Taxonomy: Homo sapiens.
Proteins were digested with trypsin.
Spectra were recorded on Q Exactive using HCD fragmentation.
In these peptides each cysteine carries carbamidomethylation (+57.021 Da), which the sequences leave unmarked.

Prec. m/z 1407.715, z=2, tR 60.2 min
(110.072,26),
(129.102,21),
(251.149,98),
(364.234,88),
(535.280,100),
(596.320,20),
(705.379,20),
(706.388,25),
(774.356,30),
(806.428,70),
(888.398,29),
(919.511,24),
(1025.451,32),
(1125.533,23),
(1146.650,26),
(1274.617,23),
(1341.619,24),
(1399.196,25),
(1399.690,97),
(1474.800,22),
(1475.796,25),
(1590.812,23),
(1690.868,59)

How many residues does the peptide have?
25 residues.

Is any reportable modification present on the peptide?
Nope.

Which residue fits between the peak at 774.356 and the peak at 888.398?
Gap of 114.042 observed, consistent with residue mass 114.043 for asparagine (N).

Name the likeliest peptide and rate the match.
LHLSYCNHVTDQSINLLTAVGTTTR - 99%

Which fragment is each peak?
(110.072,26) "H immonium",
(129.102,21) "unassigned",
(251.149,98) "b2",
(364.234,88) "b3",
(535.280,100) "y5",
(596.320,20) "b5-H2O",
(705.379,20) "y7",
(706.388,25) "unassigned",
(774.356,30) "b6",
(806.428,70) "y8",
(888.398,29) "b7",
(919.511,24) "y9",
(1025.451,32) "b8",
(1125.533,23) "unassigned",
(1146.650,26) "y11",
(1274.617,23) "unassigned",
(1341.619,24) "unassigned",
(1399.196,25) "precursor-NH3++",
(1399.690,97) "unassigned",
(1474.800,22) "y14",
(1475.796,25) "y14 M+1",
(1590.812,23) "unassigned",
(1690.868,59) "y16"

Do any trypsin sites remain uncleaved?
No missed sites.

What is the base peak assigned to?
m/z 535.280 corresponds to y5, i.e. the last 5 residues (GTTTR), charge 1+.

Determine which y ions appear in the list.
y5, y7, y8, y9, y11, y14 and y16.

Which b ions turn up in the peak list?
b2, b3, b6, b7 and b8.